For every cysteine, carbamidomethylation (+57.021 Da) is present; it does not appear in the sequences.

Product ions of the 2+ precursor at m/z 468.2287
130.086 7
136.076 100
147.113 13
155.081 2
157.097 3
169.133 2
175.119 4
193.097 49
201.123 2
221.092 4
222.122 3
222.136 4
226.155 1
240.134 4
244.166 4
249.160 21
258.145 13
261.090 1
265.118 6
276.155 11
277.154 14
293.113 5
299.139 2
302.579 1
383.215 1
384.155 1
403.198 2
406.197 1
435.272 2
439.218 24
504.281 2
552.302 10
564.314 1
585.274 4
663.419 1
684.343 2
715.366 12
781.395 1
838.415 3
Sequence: GYYIYEK [0.99]
Molecular formula: C46H62N8O13
Theoretical neutral mass: 934.4436 Da
Mass error: -0.8 ppm
Intensity explained: 85%
Backbone bonds with an ion: 5 of 6
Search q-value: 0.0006
Taxon: Cajanus cajan
Precursor neutral mass: 934.443 Da
Explained peaks: 130.086 y1-NH3, 136.076 immonium Y, 147.113 y1, 193.097 a2, 221.092 b2, 249.160 int(YI-CO), 258.145 y2-H2O, 265.118 int(YE-CO), 276.155 y2, 277.154 int(YI), 293.113 int(YE), 384.155 b3, 406.197 int(IYE), 439.218 y3, 552.302 y4, 715.366 y5

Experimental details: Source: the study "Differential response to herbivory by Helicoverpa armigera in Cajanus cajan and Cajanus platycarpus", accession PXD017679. The sample analysed here came from Cajanus cajan. The sample: material: leaf. The digest was prepared with trypsin. Run on Q Exactive HF.